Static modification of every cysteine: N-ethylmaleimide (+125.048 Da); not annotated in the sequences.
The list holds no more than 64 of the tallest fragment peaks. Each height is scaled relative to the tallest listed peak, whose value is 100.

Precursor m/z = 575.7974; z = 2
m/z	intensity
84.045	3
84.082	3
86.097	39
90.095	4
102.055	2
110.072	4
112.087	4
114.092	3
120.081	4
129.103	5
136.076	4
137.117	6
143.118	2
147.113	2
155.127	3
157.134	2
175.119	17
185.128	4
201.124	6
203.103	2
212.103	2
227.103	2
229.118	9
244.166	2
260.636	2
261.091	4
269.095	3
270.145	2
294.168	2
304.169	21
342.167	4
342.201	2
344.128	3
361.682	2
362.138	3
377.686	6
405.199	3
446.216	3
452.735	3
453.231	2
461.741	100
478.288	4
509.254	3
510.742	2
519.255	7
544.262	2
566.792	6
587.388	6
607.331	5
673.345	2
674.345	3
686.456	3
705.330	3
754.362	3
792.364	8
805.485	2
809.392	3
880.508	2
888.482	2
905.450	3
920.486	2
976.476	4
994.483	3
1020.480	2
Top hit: LDISDEFRR
Est. probability: 99%
Modifications: none
Molecular formula: C49H79N15O17
Precursor error: +2.1 ppm
Explained intensity: 70%
Backbone bonds with an ion: 7 of 8
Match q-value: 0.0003
From protein: AT21416p (Past1, Q8T8W3)
Species: Drosophila melanogaster
Neutral mass: 1149.580 Da
Order not fixed by the main ion series: F7-R8
Fragment matches: 84.045 [imm. E-H2O], 86.097 [imm. L/I], 102.055 [imm. E], 112.087 [imm. R-NH3], 120.081 [imm. F], 175.119 [y(1)], 201.124 [a(2)], 229.118 [b(2)], 304.169 [y(4)++], 342.201 [b(3)], 361.682 [y(5)++], 405.199 [y(6)++], 452.735 [y(7)-H2O++], 453.231 [y(7)-NH3++], 461.741 [y(7)++], 478.288 [y(3)], 510.742 [y(8)-NH3++], 519.255 [y(8)++], 544.262 [b(5)], 566.792 [precursor-H2O++], 607.331 [y(4)], 705.330 [y(5)-NH3], 792.364 [y(6)-NH3], 809.392 [y(6)], 905.450 [y(7)-NH3], 976.476 [b(8)], 1020.480 [y(8)-NH3]

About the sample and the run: Material from Drosophila melanogaster was analysed. Experimental condition: strain: S2R+; material: cells; silac mix: Hakai knockdown (heavy) vs lacZ control knockdown (light), forward. Digest: trypsin. For these measurements the instrument was Q Exactive Plus and fragmentation was done by HCD.